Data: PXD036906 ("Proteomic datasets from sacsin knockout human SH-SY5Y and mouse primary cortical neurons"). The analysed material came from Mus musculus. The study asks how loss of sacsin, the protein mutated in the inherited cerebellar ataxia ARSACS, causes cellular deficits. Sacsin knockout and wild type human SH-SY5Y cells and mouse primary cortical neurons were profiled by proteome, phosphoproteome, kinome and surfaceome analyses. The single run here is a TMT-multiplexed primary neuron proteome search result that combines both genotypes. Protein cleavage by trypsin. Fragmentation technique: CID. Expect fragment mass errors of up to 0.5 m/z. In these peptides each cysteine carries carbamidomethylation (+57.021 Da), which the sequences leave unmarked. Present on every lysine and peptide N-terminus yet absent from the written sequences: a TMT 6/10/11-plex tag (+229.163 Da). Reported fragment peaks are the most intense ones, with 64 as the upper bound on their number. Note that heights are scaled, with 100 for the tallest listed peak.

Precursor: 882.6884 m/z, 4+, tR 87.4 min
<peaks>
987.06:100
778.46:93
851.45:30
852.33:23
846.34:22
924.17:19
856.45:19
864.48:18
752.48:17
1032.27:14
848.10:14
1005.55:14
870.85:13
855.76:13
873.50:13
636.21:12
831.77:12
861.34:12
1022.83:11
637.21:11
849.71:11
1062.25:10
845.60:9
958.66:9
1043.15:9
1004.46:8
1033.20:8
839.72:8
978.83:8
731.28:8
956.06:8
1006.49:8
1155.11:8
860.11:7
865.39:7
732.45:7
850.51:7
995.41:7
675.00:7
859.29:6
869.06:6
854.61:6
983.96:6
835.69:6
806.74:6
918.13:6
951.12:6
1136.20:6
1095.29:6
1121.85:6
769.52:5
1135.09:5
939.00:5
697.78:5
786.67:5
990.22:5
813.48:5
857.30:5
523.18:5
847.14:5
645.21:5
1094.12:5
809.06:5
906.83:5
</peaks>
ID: HPYITVWYDPAEAEAPPPQIYDAQLEER [high]
Modifications: only the fixed ones
Molecular formula: C160[13C]4H236N37[15N]O49
Calculated mass: 3526.7248 Da
Bond coverage: 2 of 27
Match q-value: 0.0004
Neutral mass: 3526.724 Da
Order taken from the database: H1-E12, A13-A15, P16-R28
Annotated peaks:
y(13) 2+: 778.46
b(12) 2+: 851.45
b(15) 2+: 987.06